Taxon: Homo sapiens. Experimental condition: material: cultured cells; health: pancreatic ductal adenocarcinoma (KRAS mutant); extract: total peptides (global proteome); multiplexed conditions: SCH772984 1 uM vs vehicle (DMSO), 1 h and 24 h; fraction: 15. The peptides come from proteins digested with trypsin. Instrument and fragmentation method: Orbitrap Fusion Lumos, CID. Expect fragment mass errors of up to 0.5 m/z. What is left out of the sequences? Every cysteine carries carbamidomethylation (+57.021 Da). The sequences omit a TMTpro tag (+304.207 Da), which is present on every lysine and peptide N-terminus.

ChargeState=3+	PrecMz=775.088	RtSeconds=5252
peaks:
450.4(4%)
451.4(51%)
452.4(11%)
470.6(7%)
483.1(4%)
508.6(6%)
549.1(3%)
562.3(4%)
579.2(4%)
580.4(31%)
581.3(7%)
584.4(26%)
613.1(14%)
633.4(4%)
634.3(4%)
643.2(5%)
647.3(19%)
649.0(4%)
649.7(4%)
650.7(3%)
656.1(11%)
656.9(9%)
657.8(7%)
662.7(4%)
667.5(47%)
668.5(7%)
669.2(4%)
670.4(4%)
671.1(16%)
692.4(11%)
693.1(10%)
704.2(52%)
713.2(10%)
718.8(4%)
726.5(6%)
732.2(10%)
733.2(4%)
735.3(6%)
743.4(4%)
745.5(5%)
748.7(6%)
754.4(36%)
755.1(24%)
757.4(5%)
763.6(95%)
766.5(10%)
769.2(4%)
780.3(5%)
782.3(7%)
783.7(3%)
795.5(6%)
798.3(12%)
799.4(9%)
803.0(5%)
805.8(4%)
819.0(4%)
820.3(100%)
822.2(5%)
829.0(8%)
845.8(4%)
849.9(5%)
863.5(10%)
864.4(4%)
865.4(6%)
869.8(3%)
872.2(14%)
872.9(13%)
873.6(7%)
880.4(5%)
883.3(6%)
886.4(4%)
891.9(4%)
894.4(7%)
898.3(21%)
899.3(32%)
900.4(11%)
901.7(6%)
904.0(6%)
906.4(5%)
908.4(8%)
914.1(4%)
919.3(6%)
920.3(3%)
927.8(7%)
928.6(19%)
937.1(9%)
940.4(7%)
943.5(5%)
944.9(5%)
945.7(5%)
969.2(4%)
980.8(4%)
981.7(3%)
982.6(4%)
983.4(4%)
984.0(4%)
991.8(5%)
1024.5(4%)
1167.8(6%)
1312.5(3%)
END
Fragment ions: b13-H2O^2 (820.3) | b12^2 (763.6) | b11-H2O^2 (704.2) | y1 (451.4) | y3 (667.5) | b12-H2O^2 or a4 (754.4) | y5 (899.3) | y2 (580.4) | b8^2 (584.4) | b10-H2O^2 (647.3) | b9^2 (613.1) | b14^2 (872.9) | y4 (798.3) | y1+i (452.4) | y5+i (900.4) | b11^2 (713.2) | b14-H2O^2 (863.5) | b15^2 (937.1) | b13^2 (829.0) | y2+i (581.3) | y3+i (668.5) | b4 (782.3) | b8 (1167.8) | b6 (982.6)
Call: SNLYSLNAGSLTMSEK (prob. 99%)
Intensity explained: 57%; Bond coverage: 9 of 15; From protein: UTP--glucose-1-phosphate uridylyltransferase (UGP2, Q16851); Position in protein: 406-421; Precursor neutral mass: 2322.242 Da; Residues whose order the peaks leave open: S1-Y4, S5-L6, N7-A8, S10-L11